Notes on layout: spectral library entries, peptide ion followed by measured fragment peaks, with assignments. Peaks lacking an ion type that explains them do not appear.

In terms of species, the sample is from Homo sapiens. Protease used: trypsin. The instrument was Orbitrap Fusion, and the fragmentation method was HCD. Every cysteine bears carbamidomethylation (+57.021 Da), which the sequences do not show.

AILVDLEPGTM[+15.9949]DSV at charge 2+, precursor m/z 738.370
mz[157.13]=3 [a2],
mz[185.13]=4 [b2],
mz[205.12]=4 [y2],
mz[298.21]=12 [b3],
mz[320.15]=2 [y3],
mz[369.29]=3 [a4],
mz[397.28]=9 [b4],
mz[467.18]=2 [y4],
mz[512.31]=8 [b5],
mz[518.19]=5 [internal PGTM[+15.9949]D],
mz[597.40]=2 [a6],
mz[605.22]=6 [internal PGTM[+15.9949]DS],
mz[625.39]=15 [b6],
mz[658.31]=1 [y7-64],
mz[704.29]=6 [y7-18],
mz[722.30]=100 [y7],
mz[726.44]=5 [a7],
mz[729.36]=3 [precursor-18^2],
mz[736.42]=2 [b7-18],
mz[754.43]=45 [b7],
mz[833.33]=2 [y8-18],
mz[851.34]=15 [y8],
mz[964.43]=2 [y9],
mz[1009.56]=2 [b10],
mz[1061.44]=2 [y10-18],
mz[1079.46]=7 [y10],
mz[1156.59]=2 [b11],
mz[1178.52]=2 [y11],
mz[1271.62]=2 [b12]
Estimated confidence: 99%

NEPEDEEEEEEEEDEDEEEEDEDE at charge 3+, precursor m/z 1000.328
mz[102.05]=17 [imm(E)],
mz[130.05]=9 [y1-18],
mz[148.06]=55 [y1],
mz[241.08]=6 [internal EE-18],
mz[244.09]=13 [b2],
mz[245.08]=34 [y2-18],
mz[259.09]=22 [internal EE],
mz[263.09]=100 [y2],
mz[360.10]=14 [internal DED],
mz[370.12]=7 [internal EEE-18],
mz[374.12]=25 [y3-18],
mz[388.14]=14 [internal EEE],
mz[392.13]=13 [y3],
mz[470.19]=15 [b4],
mz[489.15]=23 [y4-18],
mz[503.16]=18 [internal EDEE],
mz[507.16]=30 [y4],
mz[517.18]=9 [internal EEEE],
mz[585.22]=12 [b5],
mz[618.19]=27 [y5-18],
mz[636.20]=26 [y5],
mz[714.26]=30 [b6],
mz[747.23]=36 [y6-18],
mz[765.24]=32 [y6],
mz[843.30]=39 [b7],
mz[876.27]=42 [y7-18],
mz[894.29]=24 [y7],
mz[972.34]=43 [b8],
mz[1005.32]=24 [y8-18],
mz[1023.33]=12 [y8],
mz[1084.36]=7 [b9-17],
mz[1101.39]=47 [b9],
mz[1120.34]=20 [y9-18],
mz[1138.35]=21 [y9],
mz[1230.43]=38 [b10],
mz[1249.39]=9 [y10-18],
mz[1267.40]=7 [y10],
mz[1359.47]=24 [b11],
mz[1364.41]=7 [y11-18],
mz[1382.42]=9 [y11],
mz[1488.51]=11 [b12]
Estimated confidence: 99%

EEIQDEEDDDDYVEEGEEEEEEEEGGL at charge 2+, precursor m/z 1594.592
mz[259.09]=32 [b2],
mz[357.18]=18 [y4-18],
mz[372.18]=23 [b3],
mz[375.19]=62 [y4],
mz[500.24]=18 [b4],
mz[504.23]=72 [y5],
mz[517.18]=18 [internal EEEE],
mz[615.26]=16 [b5],
mz[633.27]=40 [y6],
mz[744.30]=61 [b6],
mz[762.31]=70 [y7],
mz[873.35]=73 [b7],
mz[891.36]=50 [y8],
mz[988.38]=54 [b8],
mz[1020.40]=34 [y9],
mz[1103.40]=26 [b9],
mz[1149.45]=23 [y10],
mz[1150.45]=27 [y10 M+1],
mz[1218.43]=54 [b10],
mz[1333.46]=22 [b11],
mz[1335.50]=100 [y12],
mz[1464.56]=30 [y13],
mz[1496.52]=41 [b12],
mz[1575.57]=26 [y14-18]
Estimated confidence: 99%

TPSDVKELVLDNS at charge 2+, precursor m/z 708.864
mz[171.11]=4 [a2],
mz[185.16]=4 [internal LV-28],
mz[199.11]=7 [b2],
mz[202.08]=4 [y2-18],
mz[203.07]=5 [y2-17],
mz[213.16]=3 [internal LV],
mz[220.09]=21 [y2],
mz[230.08]=5 [internal DN],
mz[317.11]=6 [y3-18],
mz[318.09]=6 [y3-17],
mz[335.12]=24 [y3],
mz[343.16]=6 [internal LDN],
mz[401.17]=6 [b4],
mz[430.19]=3 [y4-18],
mz[431.18]=3 [y4-17],
mz[448.20]=33 [y4],
mz[470.30]=5 [internal VKEL],
mz[500.24]=11 [b5],
mz[541.81]=5 [b10^2],
mz[547.27]=10 [y5],
mz[599.32]=21 [b11^2],
mz[601.30]=4 [y11-17^2],
mz[628.33]=3 [b6],
mz[642.35]=3 [y6-18],
mz[647.83]=22 [b12-17^2],
mz[656.35]=36 [b12^2],
mz[658.34]=13 [y12^2],
mz[660.36]=3 [y6],
mz[699.86]=46 [precursor-18^2],
mz[700.36]=100 [precursor-17^2],
mz[757.37]=4 [b7],
mz[870.46]=15 [b8],
mz[917.49]=7 [y8],
mz[969.53]=45 [b9],
mz[1016.56]=5 [y9],
mz[1082.61]=33 [b10],
mz[1131.59]=3 [y10],
mz[1197.64]=20 [b11],
mz[1218.62]=7 [y11]
Estimated confidence: 99%